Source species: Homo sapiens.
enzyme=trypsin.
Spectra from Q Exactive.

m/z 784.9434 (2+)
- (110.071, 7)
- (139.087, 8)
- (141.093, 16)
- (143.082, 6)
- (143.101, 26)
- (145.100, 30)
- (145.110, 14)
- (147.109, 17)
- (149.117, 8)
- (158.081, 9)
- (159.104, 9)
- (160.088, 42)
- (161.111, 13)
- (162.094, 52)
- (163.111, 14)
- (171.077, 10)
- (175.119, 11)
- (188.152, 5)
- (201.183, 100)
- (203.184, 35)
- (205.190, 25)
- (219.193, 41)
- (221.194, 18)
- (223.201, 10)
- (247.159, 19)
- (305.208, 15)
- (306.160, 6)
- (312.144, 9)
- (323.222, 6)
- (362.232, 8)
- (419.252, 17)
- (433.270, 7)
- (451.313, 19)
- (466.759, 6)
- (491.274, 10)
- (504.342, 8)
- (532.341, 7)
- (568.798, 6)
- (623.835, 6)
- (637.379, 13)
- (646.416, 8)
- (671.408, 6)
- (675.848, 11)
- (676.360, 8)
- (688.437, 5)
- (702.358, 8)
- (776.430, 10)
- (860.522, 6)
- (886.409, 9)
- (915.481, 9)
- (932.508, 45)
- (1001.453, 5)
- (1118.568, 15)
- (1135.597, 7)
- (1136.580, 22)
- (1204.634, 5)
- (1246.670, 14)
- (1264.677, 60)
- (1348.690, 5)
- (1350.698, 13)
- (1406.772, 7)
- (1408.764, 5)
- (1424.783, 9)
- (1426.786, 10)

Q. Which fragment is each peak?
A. 451.313 [y1 +K[+304.2054]], 637.379 [y3 +GE], 419.252 [b1 +[+304.2054]-N], 532.341 [b2 +L], 688.437 [b3 +R], 932.508 [b5 +ED], 466.759 [b5(2+)], 1118.568 [b7 +GE], 671.408 [b3-NH3], 915.481 [b5-NH3], 504.342 [a2], 776.430 [parent-NH3(2+)]

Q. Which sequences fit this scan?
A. [+304.2054]-NLREDGEK[+304.2054] (high, 90%)